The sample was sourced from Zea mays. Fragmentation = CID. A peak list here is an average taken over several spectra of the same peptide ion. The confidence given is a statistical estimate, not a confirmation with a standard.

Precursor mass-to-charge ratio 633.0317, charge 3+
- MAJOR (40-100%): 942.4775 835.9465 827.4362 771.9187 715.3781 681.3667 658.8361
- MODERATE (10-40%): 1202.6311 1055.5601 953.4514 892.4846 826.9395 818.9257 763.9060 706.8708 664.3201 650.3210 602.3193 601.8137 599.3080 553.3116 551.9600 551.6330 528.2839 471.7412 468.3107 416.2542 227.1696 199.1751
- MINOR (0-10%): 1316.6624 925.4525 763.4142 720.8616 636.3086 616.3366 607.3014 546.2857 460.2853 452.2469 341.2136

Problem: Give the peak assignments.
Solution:
- 416.2542: y3
- 553.3116: y4
- 681.3667: y5
- 942.4775: y7
- 471.7412: y7 2+
- 1055.5601: y8
- 528.2839: y8 2+
- 1202.6311: y9
- 601.8137: y9 2+
- 1316.6624: y10
- 658.8361: y10 2+
- 715.3781: y11 2+
- 771.9187: y12 2+
- 835.9465: y13 2+
- 892.4846: y14 2+
- 227.1696: b2
- 468.3107: b4
- 925.4525: y7-NH3
- 650.3210: y10-NH3 2+
- 706.8708: y11-NH3 2+
- 763.4142: y12-NH3 2+
- 827.4362: y13-NH3 2+
- 199.1751: a2
- 341.2136: internal-LLN
- 602.3193: y9 2+ isotope
- 763.9060: y12-NH3 2+ isotope

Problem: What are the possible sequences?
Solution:
1) LIQLLNFINFQHQIR (prob. 0.99)

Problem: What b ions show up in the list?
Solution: b2 and b4.

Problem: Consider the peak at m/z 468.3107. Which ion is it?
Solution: Identity of m/z 468.3107: b4 - the first 4 residues (LIQL), charge 1+.